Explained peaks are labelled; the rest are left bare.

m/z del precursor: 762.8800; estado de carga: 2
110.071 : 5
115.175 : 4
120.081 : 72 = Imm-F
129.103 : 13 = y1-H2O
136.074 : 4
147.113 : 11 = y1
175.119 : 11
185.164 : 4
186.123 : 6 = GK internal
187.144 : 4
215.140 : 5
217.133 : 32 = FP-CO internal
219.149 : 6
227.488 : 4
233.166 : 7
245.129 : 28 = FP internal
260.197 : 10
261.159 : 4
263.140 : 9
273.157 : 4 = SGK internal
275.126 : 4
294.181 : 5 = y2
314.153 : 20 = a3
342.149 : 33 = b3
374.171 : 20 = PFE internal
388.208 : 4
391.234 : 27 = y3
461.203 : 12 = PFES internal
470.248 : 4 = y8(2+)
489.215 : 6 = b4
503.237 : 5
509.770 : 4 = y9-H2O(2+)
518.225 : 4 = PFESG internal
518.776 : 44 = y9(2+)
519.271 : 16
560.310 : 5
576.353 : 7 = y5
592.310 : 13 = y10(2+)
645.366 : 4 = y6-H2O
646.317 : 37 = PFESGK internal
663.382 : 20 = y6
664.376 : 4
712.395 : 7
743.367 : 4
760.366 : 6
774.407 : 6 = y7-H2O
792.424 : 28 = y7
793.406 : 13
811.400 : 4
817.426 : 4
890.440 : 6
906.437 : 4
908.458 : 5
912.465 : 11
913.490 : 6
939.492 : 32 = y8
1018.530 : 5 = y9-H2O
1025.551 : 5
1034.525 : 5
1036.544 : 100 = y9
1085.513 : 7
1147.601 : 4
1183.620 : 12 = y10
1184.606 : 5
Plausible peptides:
- (pyro)-QMVFPFESGKPFK (confidence 99%)
Mods: cyclisation to pyroglutamate on the N-terminus; Formula: C74H105N15O18S; Theoretical neutral mass: 1523.7483 Da; Mass error: -1.9 ppm; Intensity explained: 75%; Residues whose order the peaks leave open: Q1-V3, G9-K10

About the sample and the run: Biological source: Bos taurus. Sample details: strain: Holstein; material: rumen epithelium. Protease for the digest: trypsin. Measured on Q Exactive HF (HCD).